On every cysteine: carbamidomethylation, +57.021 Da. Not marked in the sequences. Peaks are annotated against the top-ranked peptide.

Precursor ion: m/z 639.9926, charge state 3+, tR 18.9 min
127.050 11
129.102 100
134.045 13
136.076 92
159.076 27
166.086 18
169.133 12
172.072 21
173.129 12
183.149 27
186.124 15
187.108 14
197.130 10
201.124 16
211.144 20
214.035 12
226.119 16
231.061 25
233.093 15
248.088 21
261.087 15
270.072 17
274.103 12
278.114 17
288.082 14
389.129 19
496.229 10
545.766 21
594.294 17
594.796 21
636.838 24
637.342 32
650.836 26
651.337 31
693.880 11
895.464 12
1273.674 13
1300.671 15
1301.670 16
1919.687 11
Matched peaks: [(134.045, "y1+ +D"), (248.088, "y2+ +N"), (278.114, "b2+ +YN"), (496.229, "b8++"), (545.766, "b9++ +V"), (594.294, "b10++ +P"), (1300.671, "b11+ +I"), (650.836, "b11++"), (231.061, "y2-NH3+"), (288.082, "y3-NH3+"), (389.129, "y4-NH3+"), (261.087, "b2-NH3+"), (136.076, "imm(Y)"), (594.796, "b10++ iso1"), (651.337, "b11++ iso1"), (1301.670, "b11+ iso1")]
Possible identities:
  YNKEDNARVPIIVTGND - 90%
Elemental formula: C82H132N24O29; Mass error: -1.7 ppm; Explained intensity: 44%; Backbone bonds with an ion: 7 of 16; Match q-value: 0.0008; Observed mass: 1916.956 Da

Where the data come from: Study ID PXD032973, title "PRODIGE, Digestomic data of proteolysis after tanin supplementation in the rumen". The sample originates from Medicago x varia. Prep note: protease digestion skipped.